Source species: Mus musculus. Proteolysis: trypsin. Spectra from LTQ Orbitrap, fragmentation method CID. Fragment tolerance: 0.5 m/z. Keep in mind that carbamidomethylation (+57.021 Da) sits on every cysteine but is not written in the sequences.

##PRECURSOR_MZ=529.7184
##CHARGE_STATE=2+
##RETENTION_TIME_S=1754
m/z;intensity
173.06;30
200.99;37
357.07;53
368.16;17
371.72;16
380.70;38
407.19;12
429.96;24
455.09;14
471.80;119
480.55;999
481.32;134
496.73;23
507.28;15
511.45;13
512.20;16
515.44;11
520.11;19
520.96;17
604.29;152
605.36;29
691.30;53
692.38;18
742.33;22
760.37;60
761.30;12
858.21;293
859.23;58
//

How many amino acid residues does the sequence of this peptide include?
A total of 9 residues.

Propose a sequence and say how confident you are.
SIS(ph)SPSMNR
Assignment confidence: 0.98
Lower-ranked matches: none found

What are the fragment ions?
[(480.55, "precursor-H3PO4++"), (858.21, "y7"), (604.29, "y5"), (760.37, "y7-H3PO4"), (859.23, "y7 isotope"), (357.07, "b4-H3PO4"), (691.30, "y6"), (380.70, "y7-H3PO4++"), (200.99, "b2"), (173.06, "a2"), (605.36, "y5 isotope"), (429.96, "y7++"), (742.33, "a7"), (692.38, "y6 isotope"), (455.09, "b4"), (761.30, "y7-H3PO4 isotope")]

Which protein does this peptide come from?
Kinesin family member 13B (Kif13b, A0A286YCV9), residues 1378 to 1386.

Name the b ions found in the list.
b2 and b4.

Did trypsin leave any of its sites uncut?
No, none.

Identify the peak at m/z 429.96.
The peak at m/z 429.96 is y7++: the last 7 residues (SSPSMNR), charge 2+.